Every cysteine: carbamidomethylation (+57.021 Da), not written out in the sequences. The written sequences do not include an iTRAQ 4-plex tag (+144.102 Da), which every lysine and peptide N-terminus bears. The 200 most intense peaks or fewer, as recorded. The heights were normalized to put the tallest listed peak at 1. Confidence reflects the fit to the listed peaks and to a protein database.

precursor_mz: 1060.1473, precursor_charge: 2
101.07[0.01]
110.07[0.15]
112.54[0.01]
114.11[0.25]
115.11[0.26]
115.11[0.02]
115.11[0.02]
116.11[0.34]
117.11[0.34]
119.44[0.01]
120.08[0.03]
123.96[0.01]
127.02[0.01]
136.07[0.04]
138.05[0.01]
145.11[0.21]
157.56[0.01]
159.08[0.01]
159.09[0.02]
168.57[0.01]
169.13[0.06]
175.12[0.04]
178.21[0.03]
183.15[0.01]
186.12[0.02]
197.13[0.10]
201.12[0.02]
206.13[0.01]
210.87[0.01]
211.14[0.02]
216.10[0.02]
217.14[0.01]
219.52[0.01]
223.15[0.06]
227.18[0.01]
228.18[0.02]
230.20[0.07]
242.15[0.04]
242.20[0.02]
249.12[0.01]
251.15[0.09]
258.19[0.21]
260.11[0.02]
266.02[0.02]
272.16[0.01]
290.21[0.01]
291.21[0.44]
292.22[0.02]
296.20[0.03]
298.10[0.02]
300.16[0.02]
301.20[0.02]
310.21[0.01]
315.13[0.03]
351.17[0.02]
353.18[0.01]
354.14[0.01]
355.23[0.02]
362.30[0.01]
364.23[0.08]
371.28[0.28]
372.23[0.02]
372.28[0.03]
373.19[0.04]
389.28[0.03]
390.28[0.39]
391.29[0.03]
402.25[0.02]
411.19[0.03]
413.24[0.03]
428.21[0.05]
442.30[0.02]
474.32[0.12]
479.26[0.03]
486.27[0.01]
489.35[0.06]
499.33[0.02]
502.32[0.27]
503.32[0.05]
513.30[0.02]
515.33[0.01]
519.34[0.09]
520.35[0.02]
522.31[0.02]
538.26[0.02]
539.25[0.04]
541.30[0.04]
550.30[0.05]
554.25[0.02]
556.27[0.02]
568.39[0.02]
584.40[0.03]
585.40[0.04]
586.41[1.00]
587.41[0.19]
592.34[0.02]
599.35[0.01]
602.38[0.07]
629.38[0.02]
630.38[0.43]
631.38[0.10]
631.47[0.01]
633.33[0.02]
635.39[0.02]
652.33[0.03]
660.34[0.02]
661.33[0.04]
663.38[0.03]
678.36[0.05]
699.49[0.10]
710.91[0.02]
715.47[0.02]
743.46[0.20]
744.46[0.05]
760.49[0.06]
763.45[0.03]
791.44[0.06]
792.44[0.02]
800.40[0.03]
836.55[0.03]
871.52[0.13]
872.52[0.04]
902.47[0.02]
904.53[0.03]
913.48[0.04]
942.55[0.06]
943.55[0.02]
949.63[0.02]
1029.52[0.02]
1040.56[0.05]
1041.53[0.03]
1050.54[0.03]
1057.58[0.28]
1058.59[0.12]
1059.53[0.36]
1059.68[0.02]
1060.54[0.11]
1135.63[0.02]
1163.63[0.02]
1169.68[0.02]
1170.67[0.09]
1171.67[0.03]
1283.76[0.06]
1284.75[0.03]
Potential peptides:
1. ILMQLQADILHIPVVK | 99%
PTMs: only the fixed ones; Chemical formula: C93[13C]6H171N23[15N]2O23S; Calculated monoisotopic mass: 2118.2842 Da; Mass error: -2.0 ppm; Share of listed intensity explained: 76%; Cleavages seen: 15 of 15; Species: Mus musculus; Observed mass: 2118.280 Da; Order not shown by the fragments: none
Assignments:
| m/z | ion |
|---|---|
| 101.07 | imm Q |
| 110.07 | imm H |
| 114.11 | reporter |
| 115.11 | reporter |
| 115.11 | reporter |
| 115.11 | reporter |
| 116.11 | reporter |
| 117.11 | reporter |
| 145.11 | intact tag |
| 169.13 | int. PV-CO |
| 183.15 | int. IP-CO |
| 197.13 | int. PV |
| 211.14 | int. IP |
| 223.15 | int. LH-CO |
| 227.18 | int. IL |
| 230.20 | a1 |
| 242.15 | int. QL |
| 251.15 | int. LH |
| 258.19 | b1 |
| 260.11 | int. MQ |
| 291.21 | y1 |
| 292.22 | y1 iso1 |
| 296.20 | int. PVV |
| 300.16 | int. ADI |
| 310.21 | int. IPV |
| 315.13 | int. QAD |
| 364.23 | int. ILH |
| 371.28 | b2 |
| 372.28 | b2 iso1 |
| 373.19 | int. LMQ |
| 390.28 | y2 |
| 391.29 | y2 iso1 |
| 413.24 | int. ADIL |
| 428.21 | int. LQAD |
| 474.32 | a3 |
| 479.26 | int. DILH |
| 486.27 | int. LMQL |
| 489.35 | y3 |
| 502.32 | b3 |
| 503.32 | b3 iso1 |
| 568.39 | y4-H2O |
| 586.41 | y4 |
| 587.41 | y4 iso1 |
| 602.38 | a4 |
| 630.38 | b4 |
| 631.38 | b4 iso1 |
| 699.49 | y5 |
| 710.91 | b11++ |
| 715.47 | a5 |
| 743.46 | b5 |
| 744.46 | b5 iso1 |
| 836.55 | y6 |
| 871.52 | b6 |
| 872.52 | b6 iso1 |
| 942.55 | b7 |
| 943.55 | b7 iso1 |
| 949.63 | y7 |
| 1040.56 | b8-NH3 |
| 1057.58 | b8 |
| 1058.59 | b8 iso1 |
| 1170.67 | b9 |
| 1171.67 | b9 iso1 |
| 1283.76 | b10 |
| 1284.75 | b10 iso1 |

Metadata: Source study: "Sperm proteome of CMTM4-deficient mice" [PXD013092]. Species of origin: Mus musculus. Experimental condition: material: sperm; itraq mix: Cmtm4 knockout and wild type. The enzyme used for digestion was trypsin. The experiment used Q Exactive as its mass spectrometer.